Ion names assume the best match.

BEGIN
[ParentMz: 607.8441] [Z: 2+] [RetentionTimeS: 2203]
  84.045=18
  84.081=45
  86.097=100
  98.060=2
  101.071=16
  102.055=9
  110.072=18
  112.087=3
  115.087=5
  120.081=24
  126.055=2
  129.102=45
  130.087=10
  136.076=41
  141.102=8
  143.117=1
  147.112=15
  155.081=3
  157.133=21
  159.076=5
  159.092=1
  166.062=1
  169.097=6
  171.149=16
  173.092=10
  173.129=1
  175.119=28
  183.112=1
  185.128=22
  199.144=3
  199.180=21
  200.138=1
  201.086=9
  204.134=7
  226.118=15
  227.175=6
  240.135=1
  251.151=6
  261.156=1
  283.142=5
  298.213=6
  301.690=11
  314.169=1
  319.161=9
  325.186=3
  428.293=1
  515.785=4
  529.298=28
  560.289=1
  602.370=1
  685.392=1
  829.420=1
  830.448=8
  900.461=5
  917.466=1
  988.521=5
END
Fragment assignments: 175.119 is y1; 830.448 is y7; 988.521 is y9; 227.175 is b2; 298.213 is b3; 900.461 is y8-NH3; 199.180 is a2; 84.045 is imm. E-H2O; 84.081 is imm. K-NH3; 86.097 is imm. L/I; 102.055 is imm. E; 112.087 is imm. R-NH3; 120.081 is imm. F
Top candidate: LIASPGFPEKR, 40%

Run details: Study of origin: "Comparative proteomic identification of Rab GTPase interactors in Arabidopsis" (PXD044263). The sample is from Arabidopsis thaliana. Liquid-grown seedling roots treated with NAA; DTSSP crosslinking, microsome solubilisation in CHAPS, anti-GFP magnetic bead co-IP; short SDS-PAGE, in-gel trypsin digestion; C18 nanoLC 60 min gradient, Q Exactive HF, top-12 HCD. The sample: strain: Col-0; material: roots; treatment: naphthyl acetic acid; dose: 5 µM; time: 3 days after treatment (17 days growth); medium: 0.3x Murashige and Skoog, 1% sucrose, liquid; extract: anti-GFP co-immunoprecipitation of crosslinked microsomes. The digestion used trypsin.